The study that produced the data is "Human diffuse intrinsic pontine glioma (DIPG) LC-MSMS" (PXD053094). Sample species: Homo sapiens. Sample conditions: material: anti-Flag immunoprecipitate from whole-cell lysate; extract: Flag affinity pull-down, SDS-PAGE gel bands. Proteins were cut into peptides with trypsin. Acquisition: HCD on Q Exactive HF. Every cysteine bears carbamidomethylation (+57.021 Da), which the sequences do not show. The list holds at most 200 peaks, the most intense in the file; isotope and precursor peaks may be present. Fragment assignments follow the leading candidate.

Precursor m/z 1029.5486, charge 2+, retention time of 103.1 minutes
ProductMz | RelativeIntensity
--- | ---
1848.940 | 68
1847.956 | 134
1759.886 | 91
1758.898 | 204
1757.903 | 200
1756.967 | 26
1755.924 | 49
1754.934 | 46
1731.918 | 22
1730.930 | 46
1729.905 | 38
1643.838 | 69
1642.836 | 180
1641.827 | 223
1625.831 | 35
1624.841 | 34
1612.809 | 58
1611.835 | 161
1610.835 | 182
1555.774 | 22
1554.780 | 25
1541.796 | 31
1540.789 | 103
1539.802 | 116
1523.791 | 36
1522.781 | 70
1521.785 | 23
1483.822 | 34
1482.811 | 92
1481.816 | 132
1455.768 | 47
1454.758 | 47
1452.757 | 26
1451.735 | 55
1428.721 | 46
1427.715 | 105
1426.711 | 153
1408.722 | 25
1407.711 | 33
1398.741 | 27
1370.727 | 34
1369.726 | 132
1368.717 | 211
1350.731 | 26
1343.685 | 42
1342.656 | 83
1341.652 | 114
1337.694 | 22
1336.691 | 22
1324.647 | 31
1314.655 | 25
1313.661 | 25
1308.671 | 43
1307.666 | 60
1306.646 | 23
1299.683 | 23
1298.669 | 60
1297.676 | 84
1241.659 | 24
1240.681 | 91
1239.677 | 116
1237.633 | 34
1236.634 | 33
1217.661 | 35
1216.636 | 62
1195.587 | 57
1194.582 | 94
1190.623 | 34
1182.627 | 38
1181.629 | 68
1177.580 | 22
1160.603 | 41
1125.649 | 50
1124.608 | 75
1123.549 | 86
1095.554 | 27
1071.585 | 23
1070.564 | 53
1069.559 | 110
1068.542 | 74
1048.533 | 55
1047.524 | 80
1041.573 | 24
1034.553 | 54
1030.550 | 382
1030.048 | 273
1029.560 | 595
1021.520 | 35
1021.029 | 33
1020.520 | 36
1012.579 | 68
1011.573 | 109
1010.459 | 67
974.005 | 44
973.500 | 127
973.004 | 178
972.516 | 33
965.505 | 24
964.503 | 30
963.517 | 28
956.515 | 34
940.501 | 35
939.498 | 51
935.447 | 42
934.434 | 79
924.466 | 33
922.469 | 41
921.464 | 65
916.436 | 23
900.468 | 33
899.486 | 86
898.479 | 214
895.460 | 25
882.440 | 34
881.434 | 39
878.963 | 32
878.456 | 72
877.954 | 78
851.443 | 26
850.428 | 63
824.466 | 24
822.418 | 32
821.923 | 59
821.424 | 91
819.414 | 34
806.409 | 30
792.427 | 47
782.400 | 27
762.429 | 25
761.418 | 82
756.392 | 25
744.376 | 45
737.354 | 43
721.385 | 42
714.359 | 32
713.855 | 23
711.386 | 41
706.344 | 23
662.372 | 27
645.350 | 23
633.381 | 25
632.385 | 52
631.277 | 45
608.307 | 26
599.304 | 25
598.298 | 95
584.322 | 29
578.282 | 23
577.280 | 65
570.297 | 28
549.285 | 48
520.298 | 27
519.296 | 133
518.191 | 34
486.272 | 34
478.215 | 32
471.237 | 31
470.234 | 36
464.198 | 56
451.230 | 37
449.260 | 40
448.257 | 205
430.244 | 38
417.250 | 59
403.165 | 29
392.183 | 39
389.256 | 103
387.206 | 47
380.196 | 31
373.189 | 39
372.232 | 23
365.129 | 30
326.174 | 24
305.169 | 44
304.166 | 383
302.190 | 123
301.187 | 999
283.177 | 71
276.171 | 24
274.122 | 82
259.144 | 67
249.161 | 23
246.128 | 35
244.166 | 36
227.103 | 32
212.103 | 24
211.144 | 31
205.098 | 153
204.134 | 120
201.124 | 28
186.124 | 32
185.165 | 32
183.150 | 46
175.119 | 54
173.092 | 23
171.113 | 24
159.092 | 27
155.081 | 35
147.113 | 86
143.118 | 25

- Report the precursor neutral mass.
  Computed: 2057.083 Da. Method: (m/z − 1.00728) × 2.

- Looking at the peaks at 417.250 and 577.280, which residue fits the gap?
  gap=160.030; residue=cysteine (C) with carbamidomethylation; residue mass=160.031

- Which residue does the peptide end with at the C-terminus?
  K = lysine.

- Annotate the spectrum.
  147.113 (y1) | 204.134 (y2) | 301.187 (y3) | 448.257 (y4) | 519.296 (y5) | 632.385 (y6) | 761.418 (y7) | 898.479 (y8) | 1011.573 (y9) | 1239.677 (y11) | 1368.717 (y12) | 1481.816 (y13) | 1641.827 (y14) | 821.424 (y14++) | 1754.934 (y15) | 877.954 (y15++) | 205.098 (b2) | 304.166 (b3) | 417.250 (b4) | 577.280 (b5) | 819.414 (b7) | 934.434 (b8) | 1047.524 (b9) | 1160.603 (b10) | 1297.676 (b11) | 1426.711 (b12) | 713.855 (b12++) | 1539.802 (b13) | 1610.835 (b14) | 1757.903 (b15) | 186.124 (y2-H2O) | 283.177 (y3-H2O) | 430.244 (y4-H2O) | 1350.731 (y12-H2O) | 916.436 (b8-H2O) | 1521.785 (b13-H2O) | 276.171 (a3) | 389.256 (a4) | 549.285 (a5) | 1729.905 (a15) | 1020.520 (precursor-H2O++) | 155.081 (int. PG) | 246.128 (int. IC-CO) | 274.122 (int. IC) | 373.189 (int. VIC) | 380.196 (int. IHE) | 387.206 (int. ICL) | 403.165 (int. CLE) | 451.230 (int. HEIA) | 518.191 (int. CLED) | 302.190 (y3 M+1) | 305.169 (b3 M+1) | 449.260 (y4 M+1) | 520.298 (y5 M+1) | 578.282 (b5 M+1) | 714.359 (b12++ M+1) | 821.923 (y14++ M+1) | 822.418 (y14++ M+2) | 878.456 (y15++ M+1) | 878.963 (y15++ M+2) | 899.486 (y8 M+1) | 1012.579 (y9 M+1) | 1021.029 (precursor-H2O++ M+1) | 1048.533 (b9 M+1) | 1240.681 (y11 M+1) | 1298.669 (b11 M+1) | 1299.683 (b11 M+2) | 1369.726 (y12 M+1) | 1370.727 (y12 M+2) | 1427.715 (b12 M+1) | 1428.721 (b12 M+2) | 1482.811 (y13 M+1) | 1483.822 (y13 M+2) | 1611.835 (b14 M+1) | 1642.836 (y14 M+1) | 1643.838 (y14 M+2) | 1755.924 (y15 M+1) | 1758.898 (b15 M+1) | 1759.886 (b15 M+2)

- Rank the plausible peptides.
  {"FGVICLEDLIHEIAFPGK": 0.99}

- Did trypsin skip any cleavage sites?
  None were missed.

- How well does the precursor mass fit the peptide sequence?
  +8.3 ppm, based on a calculated m/z of 1029.5401.

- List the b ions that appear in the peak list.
  b2, b3, b4, b5, b7, b8, b9, b10, b11, b12, b13, b14 and b15.

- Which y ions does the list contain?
  y1, y2, y3, y4, y5, y6, y7, y8, y9, y11, y12, y13, y14 and y15.